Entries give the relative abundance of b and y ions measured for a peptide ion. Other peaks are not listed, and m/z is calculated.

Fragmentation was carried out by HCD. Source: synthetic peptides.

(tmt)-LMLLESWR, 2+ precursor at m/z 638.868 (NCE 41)
x 175.119 | intensity 85.01 | id y(1)+
x 343.254 | intensity 62.01 | id b(1)+
x 361.198 | intensity 16.00 | id y(2)+
x 448.230 | intensity 56.98 | id y(3)+
x 474.295 | intensity 79.00 | id b(2)+
x 577.273 | intensity 10.00 | id y(4)+
x 587.379 | intensity 100.00 | id b(3)+
x 690.357 | intensity 15.00 | id y(5)+
x 700.463 | intensity 54.98 | id b(4)+
x 803.441 | intensity 18.99 | id y(6)+
x 829.505 | intensity 54.00 | id b(5)+
x 916.538 | intensity 22.00 | id b(6)+
x 934.482 | intensity 37.99 | id y(7)+

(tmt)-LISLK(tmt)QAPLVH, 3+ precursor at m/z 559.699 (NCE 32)
x 156.077 | intensity 85.99 | id y(1)+
x 255.145 | intensity 13.00 | id y(2)+
x 343.254 | intensity 4.00 | id b(1)+
x 456.338 | intensity 5.00 | id b(2)+
x 465.282 | intensity 6.00 | id y(4)+
x 507.360 | intensity 10.00 | id b(5)++
x 536.319 | intensity 1.00 | id y(5)+
x 543.370 | intensity 3.00 | id b(3)+
x 571.389 | intensity 18.99 | id b(6)++
x 606.908 | intensity 73.00 | id b(7)++
x 655.434 | intensity 15.00 | id b(8)++
x 656.454 | intensity 2.00 | id b(4)+
x 667.922 | intensity 2.00 | id y(10)++
x 711.976 | intensity 100.00 | id b(9)++
x 761.510 | intensity 68.99 | id b(10)++
x 1212.808 | intensity 2.00 | id b(7)+

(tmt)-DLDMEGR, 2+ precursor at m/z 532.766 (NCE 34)
x 175.119 | intensity 27.00 | id y(1)+
x 232.140 | intensity 77.00 | id y(2)+
x 345.197 | intensity 22.00 | id b(1)+
x 458.281 | intensity 3.00 | id b(2)+
x 492.223 | intensity 68.99 | id y(4)+
x 573.308 | intensity 100.00 | id b(3)+
x 607.250 | intensity 5.00 | id y(5)+
x 704.349 | intensity 30.00 | id b(4)+
x 720.334 | intensity 29.00 | id y(6)+
x 833.391 | intensity 58.98 | id b(5)+
x 890.413 | intensity 17.00 | id b(6)+

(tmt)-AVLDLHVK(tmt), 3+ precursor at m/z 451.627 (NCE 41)
x 301.207 | intensity 23.00 | id b(1)+
x 306.705 | intensity 15.00 | id y(3)++
x 376.276 | intensity 56.01 | id y(1)+
x 400.276 | intensity 28.00 | id b(2)+
x 475.344 | intensity 62.01 | id y(2)+
x 513.360 | intensity 12.00 | id b(3)+
x 612.403 | intensity 7.00 | id y(3)+
x 628.387 | intensity 100.00 | id b(4)+
x 725.487 | intensity 1.00 | id y(4)+
x 741.471 | intensity 12.00 | id b(5)+

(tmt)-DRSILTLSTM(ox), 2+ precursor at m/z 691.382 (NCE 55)
x 166.053 | intensity 86.87 | id y(1)+
x 267.101 | intensity 11.11 | id y(2)+
x 345.197 | intensity 100.00 | id b(1)+
x 407.753 | intensity 8.08 | id b(5)++
x 458.277 | intensity 10.10 | id b(6)++
x 501.298 | intensity 20.20 | id b(2)+
x 588.330 | intensity 12.12 | id b(3)+
x 701.414 | intensity 5.05 | id b(4)+
x 814.498 | intensity 2.02 | id b(5)+
x 915.546 | intensity 2.02 | id b(6)+